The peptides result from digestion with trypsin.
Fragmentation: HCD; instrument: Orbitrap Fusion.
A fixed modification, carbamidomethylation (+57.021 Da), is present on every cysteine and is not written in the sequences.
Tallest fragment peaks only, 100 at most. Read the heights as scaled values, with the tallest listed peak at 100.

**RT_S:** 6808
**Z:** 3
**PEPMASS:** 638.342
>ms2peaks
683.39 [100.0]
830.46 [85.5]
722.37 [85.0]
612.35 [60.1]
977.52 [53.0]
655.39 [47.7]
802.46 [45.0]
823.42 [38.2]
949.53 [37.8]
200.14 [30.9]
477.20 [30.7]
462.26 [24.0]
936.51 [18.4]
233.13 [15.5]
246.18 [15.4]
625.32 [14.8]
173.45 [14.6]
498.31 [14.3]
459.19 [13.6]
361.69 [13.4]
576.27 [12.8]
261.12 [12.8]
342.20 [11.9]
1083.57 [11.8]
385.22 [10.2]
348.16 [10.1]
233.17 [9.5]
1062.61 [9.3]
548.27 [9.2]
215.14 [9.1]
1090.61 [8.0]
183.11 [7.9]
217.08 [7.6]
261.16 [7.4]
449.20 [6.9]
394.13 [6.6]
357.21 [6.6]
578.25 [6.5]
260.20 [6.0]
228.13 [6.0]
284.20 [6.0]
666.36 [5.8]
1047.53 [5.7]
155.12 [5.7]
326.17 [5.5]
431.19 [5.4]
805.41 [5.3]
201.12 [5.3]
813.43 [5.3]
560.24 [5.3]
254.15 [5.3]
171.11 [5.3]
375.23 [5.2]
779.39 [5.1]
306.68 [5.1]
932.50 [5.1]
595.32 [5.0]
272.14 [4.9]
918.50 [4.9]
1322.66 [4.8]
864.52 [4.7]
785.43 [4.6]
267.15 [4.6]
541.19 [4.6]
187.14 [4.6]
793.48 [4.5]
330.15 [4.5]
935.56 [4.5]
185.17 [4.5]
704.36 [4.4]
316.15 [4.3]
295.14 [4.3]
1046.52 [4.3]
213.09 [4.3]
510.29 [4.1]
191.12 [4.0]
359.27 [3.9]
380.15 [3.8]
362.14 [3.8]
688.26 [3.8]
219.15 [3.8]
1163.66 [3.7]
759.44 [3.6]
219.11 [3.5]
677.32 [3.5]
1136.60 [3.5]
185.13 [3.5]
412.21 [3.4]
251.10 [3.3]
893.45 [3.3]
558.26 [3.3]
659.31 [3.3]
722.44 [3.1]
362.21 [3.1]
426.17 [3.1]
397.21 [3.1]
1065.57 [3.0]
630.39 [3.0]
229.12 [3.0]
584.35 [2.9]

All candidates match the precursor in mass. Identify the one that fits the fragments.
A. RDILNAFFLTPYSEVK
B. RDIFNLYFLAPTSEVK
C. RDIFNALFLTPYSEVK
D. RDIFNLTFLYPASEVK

Answer: A
Matching the b and y ions to the spectrum gives 20 for A, 5 for B, 15 for C and 7 for D.

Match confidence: almost certain, 99%
Peaks accounted for: int LT-CO = 187.14; int AF-CO = 191.12; int LN-CO = 200.14; int DI-CO = 201.12; int LT = 215.14; int SE = 217.08; int AF = 219.11; int LN = 228.13; int DI = 229.12; int PY-CO = 233.13; int FL-CO = 233.17; y2 = 246.18; int YS = 251.10; int PY = 261.12; int FL = 261.16; int FF-CO = 267.15; b2 = 272.14; int FF = 295.14; b5^2+ = 306.68; int SEV = 316.15; int PYS-H2O = 330.15; b6^2+ = 342.20; int PYS = 348.16; y3-H2O = 357.21; y6^2+ = 361.69; int YSE-H2O = 362.14; int FLT = 362.21; y3 = 375.23; int YSE = 380.15; b3 = 385.22; y7^2+ = 412.21; int TPYS = 449.20; y4 = 462.26; int PYSE = 477.20; b4 = 498.31; int PYSEV = 576.27; a5 = 584.35; b5-NH3 = 595.32; b5 = 612.35; y5 = 625.32; a6 = 655.39; b6-NH3 = 666.36; b6 = 683.39; y6-H2O = 704.36; y6 = 722.37; a7 = 802.46; y7-H2O = 805.41; b7-NH3 = 813.43; y7 = 823.42; b7 = 830.46; y8-H2O = 918.50; y8 = 936.51; a8 = 949.53; b8 = 977.52; a9 = 1062.61; y9-H2O = 1065.57; y9 = 1083.57; b9 = 1090.61